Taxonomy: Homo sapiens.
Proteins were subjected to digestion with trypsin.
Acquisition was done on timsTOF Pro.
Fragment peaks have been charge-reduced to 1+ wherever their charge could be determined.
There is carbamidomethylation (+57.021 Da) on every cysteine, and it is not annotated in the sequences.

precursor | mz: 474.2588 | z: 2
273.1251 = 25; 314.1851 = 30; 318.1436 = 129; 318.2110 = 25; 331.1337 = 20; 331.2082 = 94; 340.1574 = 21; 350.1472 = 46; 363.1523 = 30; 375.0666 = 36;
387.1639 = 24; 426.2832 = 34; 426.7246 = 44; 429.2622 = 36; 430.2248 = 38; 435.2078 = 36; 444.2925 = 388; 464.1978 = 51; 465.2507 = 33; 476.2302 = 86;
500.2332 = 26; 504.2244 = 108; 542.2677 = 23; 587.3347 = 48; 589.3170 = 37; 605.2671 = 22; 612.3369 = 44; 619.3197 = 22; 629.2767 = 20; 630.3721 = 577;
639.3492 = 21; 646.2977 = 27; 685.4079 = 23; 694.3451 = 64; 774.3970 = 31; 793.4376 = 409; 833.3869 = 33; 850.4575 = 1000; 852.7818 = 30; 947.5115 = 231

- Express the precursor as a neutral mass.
  It is 946.503 Da, since (m/z − 1.00728) × 2 gives that value.

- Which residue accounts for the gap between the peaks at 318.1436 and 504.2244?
  The spacing comes out at 186.0808. That corresponds to tryptophan (W), residue mass 186.0793.

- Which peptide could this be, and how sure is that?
  PGYWIGVR
Confidence: very high

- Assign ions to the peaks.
  y3 331.2082; y4 444.2925; y5 630.3721; y6 793.4376; y7 850.4575; b3 318.1436; b4 504.2244; y3-17 314.1851; y4-18 426.2832; a4 476.2302; p-18^2+ 465.2507; p 947.5115; internal-YW 350.1472